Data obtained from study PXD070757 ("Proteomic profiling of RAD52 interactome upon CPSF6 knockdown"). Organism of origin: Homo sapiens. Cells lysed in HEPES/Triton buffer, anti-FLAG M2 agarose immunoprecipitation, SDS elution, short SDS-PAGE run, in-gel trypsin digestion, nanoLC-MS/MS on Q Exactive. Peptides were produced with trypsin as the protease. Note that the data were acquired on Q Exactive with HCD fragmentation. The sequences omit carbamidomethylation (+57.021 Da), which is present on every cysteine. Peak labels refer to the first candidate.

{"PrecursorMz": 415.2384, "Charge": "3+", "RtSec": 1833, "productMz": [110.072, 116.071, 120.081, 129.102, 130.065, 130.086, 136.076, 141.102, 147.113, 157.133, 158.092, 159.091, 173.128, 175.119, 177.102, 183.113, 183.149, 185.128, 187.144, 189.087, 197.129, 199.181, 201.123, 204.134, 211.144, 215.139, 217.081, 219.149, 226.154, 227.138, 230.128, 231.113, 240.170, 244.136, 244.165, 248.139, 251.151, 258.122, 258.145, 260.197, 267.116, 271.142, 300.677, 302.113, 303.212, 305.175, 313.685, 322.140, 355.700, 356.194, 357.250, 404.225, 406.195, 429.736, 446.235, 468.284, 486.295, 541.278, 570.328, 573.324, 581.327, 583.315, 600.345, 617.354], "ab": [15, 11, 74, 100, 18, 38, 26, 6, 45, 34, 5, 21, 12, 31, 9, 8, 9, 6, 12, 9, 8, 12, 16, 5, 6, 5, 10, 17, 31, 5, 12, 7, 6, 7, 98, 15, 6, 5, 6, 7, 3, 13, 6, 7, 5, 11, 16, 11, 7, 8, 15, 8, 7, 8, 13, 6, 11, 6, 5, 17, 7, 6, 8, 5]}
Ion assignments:
147.113,y1
244.165,y2
357.250,y3
486.295,y4
573.324,y5
129.102,b2++
130.086,y1-NH3
226.154,y2-H2O
227.138,y2-NH3
468.284,y4-H2O
240.170,b2-NH3
541.278,b4-NH3
271.142,b4-NH3++
159.091,W immonium
Peptide: KKWDLSELPK (firm, 99%)
Mods: none | Formula: C58H94N14O16 | Monoisotopic mass: 1242.6972 Da | Backbone bonds with an ion: 6 of 9 | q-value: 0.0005 | Neutral mass: 1242.693 Da